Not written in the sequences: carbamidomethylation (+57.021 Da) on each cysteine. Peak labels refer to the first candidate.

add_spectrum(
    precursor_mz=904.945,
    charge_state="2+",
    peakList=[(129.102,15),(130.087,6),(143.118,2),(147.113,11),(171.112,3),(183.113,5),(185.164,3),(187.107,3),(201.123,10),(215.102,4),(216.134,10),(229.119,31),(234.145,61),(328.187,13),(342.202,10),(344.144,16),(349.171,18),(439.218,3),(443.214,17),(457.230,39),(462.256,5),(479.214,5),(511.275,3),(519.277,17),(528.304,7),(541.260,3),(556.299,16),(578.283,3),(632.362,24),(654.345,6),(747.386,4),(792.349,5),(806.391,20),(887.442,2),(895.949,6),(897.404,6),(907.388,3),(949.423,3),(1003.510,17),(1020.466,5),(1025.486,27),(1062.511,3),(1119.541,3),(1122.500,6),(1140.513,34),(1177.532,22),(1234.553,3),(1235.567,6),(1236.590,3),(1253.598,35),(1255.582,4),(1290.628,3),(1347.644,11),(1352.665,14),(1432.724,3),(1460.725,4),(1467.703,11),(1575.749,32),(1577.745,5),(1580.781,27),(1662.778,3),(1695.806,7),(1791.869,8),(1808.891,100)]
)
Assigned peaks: 147.113 [y1 +K] | 234.145 [y2 +S] | 349.171 [y3 +D] | 462.256 [y4 +L] | 519.277 [y5 +G] | 632.362 [y6 +L] | 747.386 [y7 +D] | 1003.510 [y10 +GAQ] | 1140.513 [y11 +D(+21.98)] | 1253.598 [y12 +L] | 1352.665 [y13 +V] | 1467.703 [y14 +D] | 1580.781 [y15 +L] | 1695.806 [y16 +D] | 229.119 [b2 +LD] | 342.202 [b3 +L] | 457.230 [b4 +D] | 556.299 [b5 +V] | 806.391 [b7 +LD(+21.98)] | 1062.511 [b10 +GAQ] | 1177.532 [b11 +D] | 1290.628 [b12 +L] | 1347.644 [b13 +G] | 1460.725 [b14 +L] | 1575.749 [b15 +D] | 1662.778 [b16 +S] | 129.102 [y1-H2O] | 130.087 [y1-NH3] | 216.134 [y2-H2O] | 1122.500 [y11-H2O] | 439.218 [b4-H2O] | 201.123 [a2] | 528.304 [a5] | 1432.724 [a14] | 895.949 [prec-H2O 2+] | 1808.891 [prec] | 143.118 [int(LG-CO)] | 171.112 [int(LG)] | 187.107 [int(DV-CO)] | 215.102 [int(DV)] | 328.187 [int(LDV)] | 344.144 [int(DLD)] | 443.214 [int(DLDV)]
What it could be:
1) LDLDVLDGAQDLGLDSK + a sodium ion in place of a proton (+21.982 Da) (site open) (confidence 90%)
Precursor neutral mass: 1807.875 Da

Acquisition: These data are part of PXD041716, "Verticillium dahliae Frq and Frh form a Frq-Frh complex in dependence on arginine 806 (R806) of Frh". Sampled organism(s): Verticillium dahliae JR2. Recorded for this sample: strain: JR2; material: mycelium; medium: simulated xylem medium; time: 2 days; extract: GFP pull-down eluate. The proteins underwent trypsin digestion. Spectra from Q Exactive HF. Multiply charged fragments may be listed at their singly charged m/z, since the data were charge-deconvoluted.